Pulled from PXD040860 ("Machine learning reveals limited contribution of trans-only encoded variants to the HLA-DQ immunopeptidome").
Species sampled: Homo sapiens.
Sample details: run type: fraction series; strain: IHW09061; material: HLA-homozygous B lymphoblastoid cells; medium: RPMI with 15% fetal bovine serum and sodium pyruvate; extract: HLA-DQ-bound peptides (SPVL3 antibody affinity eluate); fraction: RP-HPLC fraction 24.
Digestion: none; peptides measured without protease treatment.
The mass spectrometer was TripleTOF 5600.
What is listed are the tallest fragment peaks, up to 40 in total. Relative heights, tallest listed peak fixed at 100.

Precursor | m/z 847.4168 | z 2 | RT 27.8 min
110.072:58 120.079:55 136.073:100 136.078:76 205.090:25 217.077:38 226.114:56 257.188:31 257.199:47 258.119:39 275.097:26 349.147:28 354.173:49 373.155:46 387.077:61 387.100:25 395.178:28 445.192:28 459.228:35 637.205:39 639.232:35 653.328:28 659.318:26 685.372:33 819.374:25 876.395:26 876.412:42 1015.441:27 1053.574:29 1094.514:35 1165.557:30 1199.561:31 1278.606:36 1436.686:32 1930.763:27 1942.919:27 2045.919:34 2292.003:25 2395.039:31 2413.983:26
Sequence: AWGTLAAFGDLNSDKQ
Assignment confidence: 90%
Molecular formula: C75H112N20O25; Intensity explained: 24%; Bonds covered: 5 of 15; Protein: T-cell immunomodulatory protein (ITFG1, Q8TB96); Position in protein: 46-61; Protein's organism: Homo sapiens; Order not fixed by the main ion series: A1-W2, G3-L5, A7-F8, D10-Q16
Peak assignments: imm. F at 120.079, y8 at 876.412, b2 at 258.119, y10 at 1094.514, y4-H2O at 459.228, y14 at 1436.686, b12-H2O at 1199.561, y11 at 1165.557, b7-H2O at 653.328, y7 at 819.374